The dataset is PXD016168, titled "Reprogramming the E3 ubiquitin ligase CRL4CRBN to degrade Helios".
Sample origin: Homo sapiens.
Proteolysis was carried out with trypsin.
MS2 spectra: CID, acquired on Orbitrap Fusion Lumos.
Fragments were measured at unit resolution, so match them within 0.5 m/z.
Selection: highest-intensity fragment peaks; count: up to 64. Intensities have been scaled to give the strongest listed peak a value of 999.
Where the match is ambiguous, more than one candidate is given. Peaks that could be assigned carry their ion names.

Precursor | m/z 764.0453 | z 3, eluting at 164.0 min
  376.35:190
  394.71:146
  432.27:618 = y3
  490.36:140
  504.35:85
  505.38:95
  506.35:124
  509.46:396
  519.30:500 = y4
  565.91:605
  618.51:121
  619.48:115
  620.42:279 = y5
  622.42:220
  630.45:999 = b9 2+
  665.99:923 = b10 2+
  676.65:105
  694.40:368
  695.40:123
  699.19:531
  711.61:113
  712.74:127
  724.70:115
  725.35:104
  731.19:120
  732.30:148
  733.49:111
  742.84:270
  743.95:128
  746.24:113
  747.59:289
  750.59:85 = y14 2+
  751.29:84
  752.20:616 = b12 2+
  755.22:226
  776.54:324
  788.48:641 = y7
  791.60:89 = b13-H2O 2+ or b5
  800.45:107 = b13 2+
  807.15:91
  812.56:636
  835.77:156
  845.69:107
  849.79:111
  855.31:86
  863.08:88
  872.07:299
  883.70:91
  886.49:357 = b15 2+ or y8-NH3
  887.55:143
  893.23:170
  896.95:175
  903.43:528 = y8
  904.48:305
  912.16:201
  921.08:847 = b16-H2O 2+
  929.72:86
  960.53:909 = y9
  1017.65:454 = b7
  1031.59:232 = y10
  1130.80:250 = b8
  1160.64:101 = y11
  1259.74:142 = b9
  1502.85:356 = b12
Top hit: (tmt)-FDSPDLLLEAGDPATSPC(cam)R
How sure: 99%
Mods: a TMT 6/10/11-plex tag on the N-terminus and carbamidomethylation on C18
Chemical formula: C96[13C]4H157N24[15N]O34S
Theoretical neutral mass: 2289.1150 Da
Precursor error: -0.4 ppm
Share of listed intensity explained: 52%
From protein: F-box/WD repeat-containing protein 5 (FBXW5, Q969U6)
Observed mass: 2289.114 Da